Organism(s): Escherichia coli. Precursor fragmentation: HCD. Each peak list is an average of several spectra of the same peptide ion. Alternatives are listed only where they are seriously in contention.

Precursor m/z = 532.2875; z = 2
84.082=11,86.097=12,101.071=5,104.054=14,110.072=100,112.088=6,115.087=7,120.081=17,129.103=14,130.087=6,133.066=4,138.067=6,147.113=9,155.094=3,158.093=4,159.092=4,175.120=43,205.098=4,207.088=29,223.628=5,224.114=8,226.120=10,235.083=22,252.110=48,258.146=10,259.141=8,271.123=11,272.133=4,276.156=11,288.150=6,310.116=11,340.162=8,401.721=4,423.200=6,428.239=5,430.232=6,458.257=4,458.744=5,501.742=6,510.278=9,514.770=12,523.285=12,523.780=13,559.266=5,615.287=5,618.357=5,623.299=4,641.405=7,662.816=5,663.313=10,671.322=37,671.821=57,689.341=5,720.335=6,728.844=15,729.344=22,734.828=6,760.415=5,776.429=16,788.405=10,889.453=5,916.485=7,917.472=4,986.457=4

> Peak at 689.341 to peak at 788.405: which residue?
The separation is 99.064, consistent with valine (V) at residue mass 99.068.

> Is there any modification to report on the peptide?
No, nothing to report.

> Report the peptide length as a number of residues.
10 residues.

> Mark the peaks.
| m/z | ion |
|---|---|
| 175.120 | y1 |
| 671.322 | b7-H2O |
| 776.429 | y8 |
| 104.054 | imm(M) |
| 523.780 | precursor-NH3++ |
| 523.285 | precursor-H2O++ |
| 271.123 | b2-NH3 |
| 258.146 | internal TGV |
| 788.405 | b8 |
| 259.141 | y2-NH3 |
| 112.088 | imm(R-NH3) |
| 288.150 | b2 |
| 618.357 | y6 |
| 889.453 | b9 |
| 760.415 | a8 |
| 689.341 | b7 |
| 158.093 | y1-NH3 |
| 458.257 | y9-NH3++ |

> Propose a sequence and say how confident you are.
MRGTGVSVTR
Assignment confidence: high, 99%

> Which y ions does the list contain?
y1, y6 and y8.